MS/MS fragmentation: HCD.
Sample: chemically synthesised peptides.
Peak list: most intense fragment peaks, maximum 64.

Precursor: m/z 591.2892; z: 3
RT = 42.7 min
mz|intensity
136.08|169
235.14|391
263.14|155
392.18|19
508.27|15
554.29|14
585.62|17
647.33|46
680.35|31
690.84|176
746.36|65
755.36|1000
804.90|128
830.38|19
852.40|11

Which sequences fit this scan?
YVESWRVGDTAFWR - 99%

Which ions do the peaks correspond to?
{"y12++": 755.36, "a2+": 235.14, "y11++": 690.84, "imm. Y": 136.08, "b2+": 263.14, "y13++": 804.90, "y12-H2O++": 746.36, "y10++": 647.33, "y5+": 680.35, "b3+": 392.18, "precursor-NH3+++": 585.62, "y3+": 508.27, "y9++": 554.29, "y7+": 852.40}

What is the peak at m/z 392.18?
The signal at m/z 392.18 corresponds to b3+, namely the first 3 residues (YVE), charge 1+.

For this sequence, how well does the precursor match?
Computed m/z 591.2899, giving -1.1 ppm error.